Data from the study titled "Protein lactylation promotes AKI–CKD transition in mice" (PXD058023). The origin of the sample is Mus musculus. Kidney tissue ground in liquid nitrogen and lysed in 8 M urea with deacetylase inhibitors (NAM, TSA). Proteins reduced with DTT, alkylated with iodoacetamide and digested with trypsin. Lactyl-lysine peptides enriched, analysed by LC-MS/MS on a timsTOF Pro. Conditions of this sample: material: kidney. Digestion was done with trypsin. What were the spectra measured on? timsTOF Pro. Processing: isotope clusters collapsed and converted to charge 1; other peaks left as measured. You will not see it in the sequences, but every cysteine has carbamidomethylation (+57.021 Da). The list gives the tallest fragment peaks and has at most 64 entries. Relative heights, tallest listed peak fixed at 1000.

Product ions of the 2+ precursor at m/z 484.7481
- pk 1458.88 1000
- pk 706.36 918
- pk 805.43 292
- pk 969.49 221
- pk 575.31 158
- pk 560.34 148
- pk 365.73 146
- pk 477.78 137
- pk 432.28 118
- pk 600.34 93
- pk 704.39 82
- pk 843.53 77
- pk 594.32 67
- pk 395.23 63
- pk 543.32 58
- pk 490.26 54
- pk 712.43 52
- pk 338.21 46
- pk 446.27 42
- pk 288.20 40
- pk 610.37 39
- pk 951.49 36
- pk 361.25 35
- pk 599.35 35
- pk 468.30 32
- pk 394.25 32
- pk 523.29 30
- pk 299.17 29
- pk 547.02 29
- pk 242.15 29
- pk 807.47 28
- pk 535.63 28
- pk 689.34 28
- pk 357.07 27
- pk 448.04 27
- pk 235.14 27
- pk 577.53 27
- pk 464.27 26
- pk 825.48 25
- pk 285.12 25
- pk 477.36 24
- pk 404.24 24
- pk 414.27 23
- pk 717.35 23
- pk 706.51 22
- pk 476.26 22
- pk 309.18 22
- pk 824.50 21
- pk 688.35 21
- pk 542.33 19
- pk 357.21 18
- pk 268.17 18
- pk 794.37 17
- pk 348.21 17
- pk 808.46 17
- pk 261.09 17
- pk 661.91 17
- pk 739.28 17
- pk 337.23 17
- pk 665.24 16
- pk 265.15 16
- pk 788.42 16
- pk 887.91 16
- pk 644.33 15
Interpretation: YVMEK[hydroxyisobutyryl]GR
How sure: probable
Chemical formula: C42H69N11O13S | Calculated monoisotopic mass: 967.4797 Da | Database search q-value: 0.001 | Protein match: Fructose-1,6-bisphosphatase isozyme 2 (Fbp2, P70695) | Residues: 17-23 | Protein's organism: Mus musculus | Neutral mass: 967.482 Da | Order not fixed by the main ion series: K5-G6
Peak assignments:
- pk 1458.88 1000 <?>
- pk 706.36 918 <y5>
- pk 805.43 292 <y6>
- pk 969.49 221 <?>
- pk 575.31 158 <y4>
- pk 560.34 148 <?>
- pk 365.73 146 <?>
- pk 477.78 137 <?>
- pk 432.28 118 <?>
- pk 600.34 93 <?>
- pk 704.39 82 <?>
- pk 843.53 77 <?>
- pk 594.32 67 <?>
- pk 395.23 63 <?>
- pk 543.32 58 <?>
- pk 490.26 54 <?>
- pk 712.43 52 <?>
- pk 338.21 46 <?>
- pk 446.27 42 <y3>
- pk 288.20 40 <?>
- pk 610.37 39 <?>
- pk 951.49 36 <?>
- pk 361.25 35 <?>
- pk 599.35 35 <?>
- pk 468.30 32 <?>
- pk 394.25 32 <?>
- pk 523.29 30 <?>
- pk 299.17 29 <?>
- pk 547.02 29 <?>
- pk 242.15 29 <?>
- pk 807.47 28 <?>
- pk 535.63 28 <?>
- pk 689.34 28 <y5-NH3>
- pk 357.07 27 <?>
- pk 448.04 27 <?>
- pk 235.14 27 <a2>
- pk 577.53 27 <?>
- pk 464.27 26 <?>
- pk 825.48 25 <?>
- pk 285.12 25 <?>
- pk 477.36 24 <?>
- pk 404.24 24 <?>
- pk 414.27 23 <?>
- pk 717.35 23 <?>
- pk 706.51 22 <?>
- pk 476.26 22 <?>
- pk 309.18 22 <?>
- pk 824.50 21 <?>
- pk 688.35 21 <y5-H2O>
- pk 542.33 19 <?>
- pk 357.21 18 <?>
- pk 268.17 18 <?>
- pk 794.37 17 <b6>
- pk 348.21 17 <?>
- pk 808.46 17 <?>
- pk 261.09 17 <?>
- pk 661.91 17 <?>
- pk 739.28 17 <?>
- pk 337.23 17 <?>
- pk 665.24 16 <?>
- pk 265.15 16 <?>
- pk 788.42 16 <?>
- pk 887.91 16 <?>
- pk 644.33 15 <?>